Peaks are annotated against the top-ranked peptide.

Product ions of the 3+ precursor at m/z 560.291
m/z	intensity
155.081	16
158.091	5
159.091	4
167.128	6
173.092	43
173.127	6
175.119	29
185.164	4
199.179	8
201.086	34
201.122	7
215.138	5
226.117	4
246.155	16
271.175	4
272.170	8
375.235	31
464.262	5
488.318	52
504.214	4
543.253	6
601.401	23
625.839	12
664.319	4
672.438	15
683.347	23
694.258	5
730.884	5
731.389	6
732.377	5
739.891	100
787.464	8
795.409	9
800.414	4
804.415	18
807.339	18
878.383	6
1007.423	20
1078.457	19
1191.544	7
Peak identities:
175.119  y1
375.235  y3
488.318  y4
601.401  y5
672.438  y6
787.464  y7
625.839  y10++
683.347  y11++
739.891  y12++
804.415  y13++
201.086  b2
1007.423  b8
504.214  b8++
1078.457  b9
1191.544  b10
158.091  y1-NH3
271.175  y2-NH3
730.884  y12-H2O++
795.409  y13-H2O++
173.092  a2
173.127  int(IS-CO)
201.122  int(IS)
731.389  y12-H2O++ isotope
Rank 1: AELDRFC[Carbamidomethyl]DALISIR (confidence 99%)
Calculated mass: 1677.8508 Da
Bonds covered: 10 of 13
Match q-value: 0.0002
Observed mass: 1677.851 Da
Residues whose order the peaks leave open: R5-C7, S12-I13

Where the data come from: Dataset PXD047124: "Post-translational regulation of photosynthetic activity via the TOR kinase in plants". Organism: Nicotiana benthamiana. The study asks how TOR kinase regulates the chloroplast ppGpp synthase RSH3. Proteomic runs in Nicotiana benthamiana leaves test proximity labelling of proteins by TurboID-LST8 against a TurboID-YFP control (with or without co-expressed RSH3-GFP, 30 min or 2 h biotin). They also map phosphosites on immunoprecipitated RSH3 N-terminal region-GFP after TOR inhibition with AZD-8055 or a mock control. Experimental condition: material: leaf; treatment: biotin labelling; time: 2 h; extract: streptavidin enrichment of biotinylated proteins. Digestion protease: trypsin. Note that the data were acquired on Q Exactive with HCD fragmentation.